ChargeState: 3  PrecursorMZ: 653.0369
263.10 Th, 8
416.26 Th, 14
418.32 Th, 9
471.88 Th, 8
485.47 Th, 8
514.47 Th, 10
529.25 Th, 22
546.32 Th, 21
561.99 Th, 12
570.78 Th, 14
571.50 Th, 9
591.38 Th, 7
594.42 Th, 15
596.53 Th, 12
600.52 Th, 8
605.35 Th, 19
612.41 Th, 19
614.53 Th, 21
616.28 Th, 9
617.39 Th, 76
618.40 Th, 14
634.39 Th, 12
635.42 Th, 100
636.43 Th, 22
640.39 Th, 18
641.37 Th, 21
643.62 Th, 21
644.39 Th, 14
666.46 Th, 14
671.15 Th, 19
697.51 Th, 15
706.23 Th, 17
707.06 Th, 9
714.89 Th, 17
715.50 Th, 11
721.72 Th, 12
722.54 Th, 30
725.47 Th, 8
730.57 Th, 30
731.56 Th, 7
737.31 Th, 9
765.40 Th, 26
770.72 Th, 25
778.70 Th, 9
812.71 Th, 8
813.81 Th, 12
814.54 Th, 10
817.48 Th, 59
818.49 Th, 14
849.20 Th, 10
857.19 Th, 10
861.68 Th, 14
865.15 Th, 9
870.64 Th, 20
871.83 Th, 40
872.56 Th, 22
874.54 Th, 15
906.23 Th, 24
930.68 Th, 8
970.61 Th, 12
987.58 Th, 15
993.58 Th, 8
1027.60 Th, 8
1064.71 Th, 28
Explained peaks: 617.39 y6, 817.48 y8, 730.57 y7, 770.72 b16++, 906.23 b19++, 529.25 b5, 546.32 y5, 870.64 b18++, 605.35 b13-H2O++, 671.15 b14++, 714.89 y15++, 987.58 y10, 697.51 b15-H2O++, 570.78 b12++, 618.40 y6 13C, 818.49 y8 13C, 666.46 y14++, 970.61 b10, 561.99 b12-H2O++, 514.47 b11++, 418.32 y4, 930.68 y9, 1027.60 b11, 731.56 y7 13C
Proposed peptides:
1. IKDTAPSSGLGLSIAQSIAK: 99%
PTMs: none
Elemental formula: C85H149N23O29
Theoretical neutral mass: 1956.0892 Da
Intensity explained: 42%
Cleavages seen: 11 of 19
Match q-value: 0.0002

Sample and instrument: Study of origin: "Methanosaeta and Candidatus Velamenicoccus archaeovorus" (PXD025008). The sample: run type: fraction series; organism: Methanosaeta and Candidatus Velamenicoccus archaeovorus (enrichment culture); material: cells; medium: methanogenic medium with limonene as carbon source; extract: 10 000 S pellet (10kS cells); fraction: gel slice 02. enzyme=trypsin. For these measurements the instrument was LTQ Orbitrap Velos and fragmentation was done by CID. Fragment m/z values are accurate only to about 0.5.